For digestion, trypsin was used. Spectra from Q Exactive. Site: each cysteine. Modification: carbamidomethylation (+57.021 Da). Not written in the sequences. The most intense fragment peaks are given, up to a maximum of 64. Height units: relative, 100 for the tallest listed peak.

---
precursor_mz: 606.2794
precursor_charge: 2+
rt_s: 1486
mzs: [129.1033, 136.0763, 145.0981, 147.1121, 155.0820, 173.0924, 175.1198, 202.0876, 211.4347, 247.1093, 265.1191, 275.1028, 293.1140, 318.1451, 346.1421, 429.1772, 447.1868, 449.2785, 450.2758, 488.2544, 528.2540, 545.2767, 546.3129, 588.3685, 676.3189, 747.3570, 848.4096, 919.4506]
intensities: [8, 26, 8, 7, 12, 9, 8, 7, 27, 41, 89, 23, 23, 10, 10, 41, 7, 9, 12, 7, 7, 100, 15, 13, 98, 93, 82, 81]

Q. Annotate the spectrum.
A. {"y6": 545.2767, "y7": 676.3189, "y8": 747.3570, "a2": 265.1191, "y9": 848.4096, "y10": 919.4506, "imm Y": 136.0763, "b2": 293.1140, "b2-H2O": 275.1028, "int. AT-H2O": 155.0820, "b3-H2O": 346.1421, "int. AT": 173.0924, "y1": 175.1198, "int. AT-CO": 145.0981, "b4-H2O": 447.1868, "y6-NH3": 528.2540, "y5": 488.2544}

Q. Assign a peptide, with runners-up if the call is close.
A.
1) EYATAMGNAAGR (99%)

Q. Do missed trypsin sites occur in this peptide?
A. None.

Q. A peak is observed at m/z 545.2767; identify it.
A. m/z 545.2767 = y6; the last 6 residues (GNAAGR), charge 1+.

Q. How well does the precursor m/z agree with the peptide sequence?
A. Computed m/z 606.2773, giving +3.4 ppm error.

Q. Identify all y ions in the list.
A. y1, y5, y6, y7, y8, y9 and y10.